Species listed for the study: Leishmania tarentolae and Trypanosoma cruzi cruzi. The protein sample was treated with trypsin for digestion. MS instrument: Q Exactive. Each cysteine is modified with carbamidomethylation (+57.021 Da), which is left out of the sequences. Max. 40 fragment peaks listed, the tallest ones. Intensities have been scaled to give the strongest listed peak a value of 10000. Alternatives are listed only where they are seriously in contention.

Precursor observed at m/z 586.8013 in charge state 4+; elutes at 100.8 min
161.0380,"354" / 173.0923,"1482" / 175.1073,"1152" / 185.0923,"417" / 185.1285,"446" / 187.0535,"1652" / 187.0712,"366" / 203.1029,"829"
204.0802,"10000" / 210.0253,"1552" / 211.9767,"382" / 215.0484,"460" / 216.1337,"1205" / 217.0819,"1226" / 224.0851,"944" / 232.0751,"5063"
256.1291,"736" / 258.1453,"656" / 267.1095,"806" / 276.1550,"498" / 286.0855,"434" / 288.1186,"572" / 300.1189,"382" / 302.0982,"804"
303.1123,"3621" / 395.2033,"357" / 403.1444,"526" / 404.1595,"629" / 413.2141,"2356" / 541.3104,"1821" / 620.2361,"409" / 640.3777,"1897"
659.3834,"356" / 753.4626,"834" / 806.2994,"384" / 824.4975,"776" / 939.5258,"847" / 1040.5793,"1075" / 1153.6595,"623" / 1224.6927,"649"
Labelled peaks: 173.0923 -> int. AT, 175.1073 -> int. TT-CO, 185.0923 -> int. TT-H2O, 185.1285 -> int. AL, 187.0712 -> int. DA, 203.1029 -> int. TT, 204.0802 -> a(2), 216.1337 -> int. SK, 217.0819 -> int. TD, 232.0751 -> b(2), 258.1453 -> y(2)-H2O, 267.1095 -> int. HE, 276.1550 -> y(2), 288.1186 -> int. TDA, 302.0982 -> int. DAD, 303.1123 -> b(3), 395.2033 -> y(3)-H2O, 403.1444 -> int. TDAD, 404.1595 -> b(4), 413.2141 -> y(3), 541.3104 -> y(4), 620.2361 -> b(6), 640.3777 -> y(5), 753.4626 -> y(6), 806.2994 -> b(8), 824.4975 -> y(7), 939.5258 -> y(8), 1040.5793 -> y(9), 1153.6595 -> y(10), 1224.6927 -> y(11)
Sequence: CAATTDADVSKALTDALVKHEK, 0.99
Modified residues: only the fixed ones | Chemical formula: C98H166N28O36S | Monoisotopic mass: 2343.1740 Da | Precursor mass error: +0.9 ppm | Explained intensity: 85% | Neutral mass: 2343.176 Da